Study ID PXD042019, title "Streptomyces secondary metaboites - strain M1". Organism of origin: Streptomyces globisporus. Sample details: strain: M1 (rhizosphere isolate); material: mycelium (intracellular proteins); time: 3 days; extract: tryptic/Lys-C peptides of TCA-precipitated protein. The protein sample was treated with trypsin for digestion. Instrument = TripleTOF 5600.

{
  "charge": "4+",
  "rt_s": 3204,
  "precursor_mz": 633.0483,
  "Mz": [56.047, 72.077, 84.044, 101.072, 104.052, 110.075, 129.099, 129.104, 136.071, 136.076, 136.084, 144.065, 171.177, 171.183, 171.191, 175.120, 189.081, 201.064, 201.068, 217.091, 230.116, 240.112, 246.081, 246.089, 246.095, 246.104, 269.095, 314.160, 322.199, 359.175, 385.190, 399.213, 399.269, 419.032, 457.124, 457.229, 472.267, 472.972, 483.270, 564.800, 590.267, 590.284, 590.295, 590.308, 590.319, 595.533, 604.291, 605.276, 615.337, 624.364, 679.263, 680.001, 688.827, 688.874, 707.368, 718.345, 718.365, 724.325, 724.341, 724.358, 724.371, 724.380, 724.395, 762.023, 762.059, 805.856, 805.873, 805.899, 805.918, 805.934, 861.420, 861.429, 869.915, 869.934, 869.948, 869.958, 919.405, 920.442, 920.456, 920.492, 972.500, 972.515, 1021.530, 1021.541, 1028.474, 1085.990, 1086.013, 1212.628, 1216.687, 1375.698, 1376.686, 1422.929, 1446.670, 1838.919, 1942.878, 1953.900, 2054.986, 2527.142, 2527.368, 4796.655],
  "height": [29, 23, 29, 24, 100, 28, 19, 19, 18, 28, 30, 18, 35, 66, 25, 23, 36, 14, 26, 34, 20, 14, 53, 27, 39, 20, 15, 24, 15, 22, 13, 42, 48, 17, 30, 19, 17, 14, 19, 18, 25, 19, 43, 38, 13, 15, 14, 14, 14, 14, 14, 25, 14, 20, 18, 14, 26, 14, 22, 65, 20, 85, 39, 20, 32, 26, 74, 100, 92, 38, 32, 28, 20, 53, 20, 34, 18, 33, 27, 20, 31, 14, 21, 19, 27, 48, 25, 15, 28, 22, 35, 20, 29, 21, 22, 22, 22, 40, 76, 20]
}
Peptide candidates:
1) MNLDTDTQYAFTRPVADHMFR, probability 0.99
Modified residues: none | Formula: C110H165N31O34S2 | Theoretical neutral mass: 2528.1577 Da | Mass error: +2.5 ppm | Share of listed intensity explained: 22% | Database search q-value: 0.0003 | Neutral mass: 2528.164 Da | Residues whose order the peaks leave open: M1-N2, T5-D6, F11-T12, R13-D17, H18-F20
Peak annotations:
| m/z | ion |
|---|---|
| 84.044 | immonium Q-17 |
| 101.072 | immonium Q |
| 104.052 | immonium M |
| 136.076 | immonium Y |
| 175.120 | y1 |
| 246.089 | b2 |
| 359.175 | b3 |
| 564.800 | y9(2+) |
| 590.284 | y4 |
| 724.341 | y18(3+) |
| 724.371 | y12(2+) |
| 762.023 | y19(3+) |
| 805.899 | y13(2+) |
| 861.420 | y14-17(2+) |
| 869.934 | y14(2+) |
| 920.456 | y15(2+) |
| 1028.474 | y17(2+) |
| 1086.013 | y18(2+) |
| 1376.686 | y11 |